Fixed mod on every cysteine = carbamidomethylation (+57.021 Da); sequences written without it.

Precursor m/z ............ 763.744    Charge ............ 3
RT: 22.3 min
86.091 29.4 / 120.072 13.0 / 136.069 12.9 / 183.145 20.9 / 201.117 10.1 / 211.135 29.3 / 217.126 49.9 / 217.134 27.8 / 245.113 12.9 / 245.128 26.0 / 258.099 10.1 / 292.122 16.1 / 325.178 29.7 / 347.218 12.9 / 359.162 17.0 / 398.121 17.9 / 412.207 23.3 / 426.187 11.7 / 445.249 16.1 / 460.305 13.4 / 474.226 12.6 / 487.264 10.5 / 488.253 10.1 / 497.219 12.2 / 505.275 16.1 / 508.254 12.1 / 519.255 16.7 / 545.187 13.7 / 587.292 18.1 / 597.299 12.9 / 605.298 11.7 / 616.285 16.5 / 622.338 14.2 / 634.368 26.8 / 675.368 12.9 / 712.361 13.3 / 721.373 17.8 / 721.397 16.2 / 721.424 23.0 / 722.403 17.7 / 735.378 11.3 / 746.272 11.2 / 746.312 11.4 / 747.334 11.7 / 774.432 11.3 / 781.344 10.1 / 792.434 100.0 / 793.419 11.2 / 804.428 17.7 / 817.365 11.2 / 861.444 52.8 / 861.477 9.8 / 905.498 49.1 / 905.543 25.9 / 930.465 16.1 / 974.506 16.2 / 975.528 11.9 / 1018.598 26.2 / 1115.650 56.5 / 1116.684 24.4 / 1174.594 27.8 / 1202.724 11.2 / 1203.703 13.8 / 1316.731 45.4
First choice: MILSGFNPLNSPLIASSSLSLK
Certainty: 90%
Other candidates: -
Calculated monoisotopic mass: 2288.2450 Da | Intensity explained: 31% | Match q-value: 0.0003 | Neutral mass: 2288.210 Da | Order taken from the database: M1-I2, L3-S4, G5-L9, N10-S11, S20-K22
Peak assignments:
86.091 29.4 = unknown / 120.072 13.0 = unknown / 136.069 12.9 = unknown / 183.145 20.9 = unknown / 201.117 10.1 = unknown / 211.135 29.3 = unknown / 217.126 49.9 = unknown / 217.134 27.8 = a2 / 245.113 12.9 = unknown / 245.128 26.0 = b2 / 258.099 10.1 = unknown / 292.122 16.1 = unknown / 325.178 29.7 = unknown / 347.218 12.9 = y3 / 359.162 17.0 = unknown / 398.121 17.9 = unknown / 412.207 23.3 = unknown / 426.187 11.7 = unknown / 445.249 16.1 = b4 / 460.305 13.4 = y4 / 474.226 12.6 = unknown / 487.264 10.5 = unknown / 488.253 10.1 = unknown / 497.219 12.2 = unknown / 505.275 16.1 = unknown / 508.254 12.1 = unknown / 519.255 16.7 = unknown / 545.187 13.7 = unknown / 587.292 18.1 = unknown / 597.299 12.9 = unknown / 605.298 11.7 = unknown / 616.285 16.5 = unknown / 622.338 14.2 = unknown / 634.368 26.8 = y6 / 675.368 12.9 = unknown / 712.361 13.3 = unknown / 721.373 17.8 = unknown / 721.397 16.2 = y7 / 721.424 23.0 = unknown / 722.403 17.7 = unknown / 735.378 11.3 = unknown / 746.272 11.2 = unknown / 746.312 11.4 = unknown / 747.334 11.7 = unknown / 774.432 11.3 = y8-18 / 781.344 10.1 = unknown / 792.434 100.0 = y8 / 793.419 11.2 = unknown / 804.428 17.7 = unknown / 817.365 11.2 = unknown / 861.444 52.8 = unknown / 861.477 9.8 = unknown / 905.498 49.1 = unknown / 905.543 25.9 = unknown / 930.465 16.1 = unknown / 974.506 16.2 = unknown / 975.528 11.9 = unknown / 1018.598 26.2 = y10 / 1115.650 56.5 = y11 / 1116.684 24.4 = unknown / 1174.594 27.8 = b11 / 1202.724 11.2 = unknown / 1203.703 13.8 = unknown / 1316.731 45.4 = y13

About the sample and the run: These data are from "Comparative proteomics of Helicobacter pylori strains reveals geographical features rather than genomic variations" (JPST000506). Sample details: organism: Helicobacter pylori. The proteins underwent trypsin digestion.